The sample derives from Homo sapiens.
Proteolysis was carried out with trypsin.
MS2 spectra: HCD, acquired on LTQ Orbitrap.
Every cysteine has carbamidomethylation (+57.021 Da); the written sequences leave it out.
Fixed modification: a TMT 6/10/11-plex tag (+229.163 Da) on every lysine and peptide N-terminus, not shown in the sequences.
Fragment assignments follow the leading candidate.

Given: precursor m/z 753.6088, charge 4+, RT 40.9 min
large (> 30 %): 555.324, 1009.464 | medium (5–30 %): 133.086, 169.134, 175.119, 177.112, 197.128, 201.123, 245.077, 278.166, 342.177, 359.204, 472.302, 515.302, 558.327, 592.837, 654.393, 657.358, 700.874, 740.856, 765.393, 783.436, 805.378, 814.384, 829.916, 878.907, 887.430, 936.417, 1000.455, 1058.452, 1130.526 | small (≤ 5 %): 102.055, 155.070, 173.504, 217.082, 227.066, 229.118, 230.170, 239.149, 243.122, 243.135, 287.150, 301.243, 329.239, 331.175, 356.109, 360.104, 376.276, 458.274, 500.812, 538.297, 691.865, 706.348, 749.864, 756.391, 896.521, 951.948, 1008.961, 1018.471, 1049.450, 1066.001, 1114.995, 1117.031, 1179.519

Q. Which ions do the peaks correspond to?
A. {"102.055": "E immonium", "169.134": "internal-VP-CO", "175.119": "y1", "197.128": "internal-VP", "201.123": "internal-DL-CO", "217.082": "internal-ES", "227.066": "internal-ED-H2O", "229.118": "internal-DL", "230.170": "whole tag", "243.135": "internal-LE", "245.077": "internal-ED", "278.166": "y5++", "301.243": "a1", "329.239": "b1", "342.177": "y3-NH3", "359.204": "y3", "360.104": "internal-DED", "458.274": "y4", "472.302": "b5++", "500.812": "b6++", "515.302": "b3", "538.297": "y5-NH3", "555.324": "y5", "558.327": "b7++", "592.837": "b8-H3PO4++", "654.393": "y6", "657.358": "b9-H3PO4++", "700.874": "b10-H3PO4++", "706.348": "b9++", "740.856": "b10-H2O++", "749.864": "b10++", "765.393": "b11-H3PO4++", "783.436": "y7", "805.378": "b11-H2O++", "814.384": "b11++", "829.916": "b12-H3PO4++", "878.907": "b12++", "887.430": "b13-H3PO4++", "896.521": "y8", "936.417": "b13++", "951.948": "b14-H3PO4++", "1009.464": "b15-H3PO4++", "1049.450": "b15-H2O++", "1058.452": "b15++", "1066.001": "b16-H3PO4++", "1114.995": "b16++", "1130.526": "b17-H3PO4++", "1179.519": "b17++"}

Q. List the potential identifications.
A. VADAKGDS[+79.9663]ESEEDEDLEVPVPSR
Confidence in the match: secure, 99%

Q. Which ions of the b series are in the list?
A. b1, b3, b5, b6, b7, b9, b10, b11, b12, b13, b15, b16 and b17.